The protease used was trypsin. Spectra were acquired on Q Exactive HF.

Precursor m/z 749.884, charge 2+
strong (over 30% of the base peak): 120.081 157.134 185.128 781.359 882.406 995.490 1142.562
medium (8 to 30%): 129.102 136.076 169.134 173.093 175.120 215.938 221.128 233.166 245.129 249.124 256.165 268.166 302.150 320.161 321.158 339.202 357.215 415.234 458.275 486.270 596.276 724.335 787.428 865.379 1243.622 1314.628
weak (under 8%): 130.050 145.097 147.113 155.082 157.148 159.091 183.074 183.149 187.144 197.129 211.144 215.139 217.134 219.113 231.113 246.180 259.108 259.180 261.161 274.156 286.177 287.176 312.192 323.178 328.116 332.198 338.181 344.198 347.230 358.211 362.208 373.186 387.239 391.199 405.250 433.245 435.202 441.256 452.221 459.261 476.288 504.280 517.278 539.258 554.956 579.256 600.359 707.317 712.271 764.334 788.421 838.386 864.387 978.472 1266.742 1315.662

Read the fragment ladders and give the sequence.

The precursor sits at m/z 749.884 with charge 2+, so the neutral mass is 1497.753 Da.

Start at 19.018 (water plus a proton) and follow the y series from the C-terminus:
y1 175.120: +156.102 = R
y2 338.181: +163.061 = Y
y3 452.221: +114.040 = N
y4 539.258: +87.037 = S
y5 596.276: +57.018 = G
y6 724.335: +128.059 = Q
y7 781.359: +57.024 = G
y8 882.406: +101.047 = T
y9 995.490: +113.084 = L/I
y10 1142.562: +147.072 = F
y11 1243.622: +101.060 = T
Step from the final y ion to the whole peptide (MH+): 255.14 = an open gap

Series: b; read from: N-terminus; start: a proton (1.007):
b2 185.128: +184.121 = perhaps A + L/I (order unknown)
b3 256.165: +71.037 = A
b4 357.215: +101.050 = T
b5 504.280: +147.065 = F

Together the steps give [184.121 Da]ATFLTGQGSNYR, with each open stretch written as its mass. Any L could be I.

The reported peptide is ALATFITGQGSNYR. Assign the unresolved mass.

184.121: AL, 184.121 by calculation
Whole peptide: calculated 1497.758 Da, measured 1497.753.

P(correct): 99%
Assignments:
882.406: y8
185.128: b2
995.490: y9
157.134: a2
781.359: y7
120.081: F immonium
1142.562: y10
302.150: internal ATF-H2O
339.202: b4-H2O
221.128: internal TF-CO
256.165: b3
596.276: y5
175.120: y1
136.076: Y immonium
249.124: internal TF
357.215: b4
268.166: internal LAT-H2O
486.270: b5-H2O
1243.622: y11
320.161: internal ATF
233.166: internal FI-CO
173.093: internal AT
1314.628: y12
724.335: y6
321.158: y2-NH3
865.379: y8-NH3
362.208: internal TFI
215.139: internal IT
145.097: internal AT-CO
433.245: internal LATF
864.387: y8-H2O
286.177: internal LAT
261.161: internal FI
155.082: internal AT-H2O
344.198: internal TFI-H2O
504.280: b5
338.181: y2
579.256: y5-NH3
435.202: y3-NH3
978.472: y9-NH3
476.288: a5
764.334: y7-NH3
452.221: y3
187.144: internal IT-CO
539.258: y4
707.317: y6-NH3
197.129: internal IT-H2O
231.113: internal TF-H2O